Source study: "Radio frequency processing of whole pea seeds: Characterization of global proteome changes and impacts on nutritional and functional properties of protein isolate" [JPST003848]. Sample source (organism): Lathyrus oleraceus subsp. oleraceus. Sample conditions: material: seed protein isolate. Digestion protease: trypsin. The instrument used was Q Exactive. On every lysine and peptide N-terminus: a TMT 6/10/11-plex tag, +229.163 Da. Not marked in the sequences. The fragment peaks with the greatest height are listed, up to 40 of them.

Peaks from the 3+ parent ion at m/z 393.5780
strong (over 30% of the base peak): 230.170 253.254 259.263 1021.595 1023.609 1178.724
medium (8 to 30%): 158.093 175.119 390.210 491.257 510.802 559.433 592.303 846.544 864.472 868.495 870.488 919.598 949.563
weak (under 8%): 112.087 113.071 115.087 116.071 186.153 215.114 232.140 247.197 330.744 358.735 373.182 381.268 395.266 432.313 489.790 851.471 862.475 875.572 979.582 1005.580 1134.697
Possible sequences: {"KTTGTGR": 0.90}
Chemical formula: C44[13C]8H93N13[15N]2O15
Theoretical neutral mass: 1177.7185 Da
Mass error: -5.3 ppm
Intensity explained: 33%
Protein's organism: Pisum sativum
Precursor neutral mass: 1177.712 Da
Peak assignments:
m/z 1178.724: precursor
m/z 230.170: tag ion
m/z 175.119: y1
m/z 846.544: b4
m/z 158.093: y1-NH3
m/z 559.433: a1
m/z 491.257: y5
m/z 592.303: y6
m/z 390.210: y4
m/z 215.114: y2-NH3
m/z 112.087: imm(R-NH3)
m/z 232.140: y2
m/z 395.266: b3 2+
m/z 373.182: y4-NH3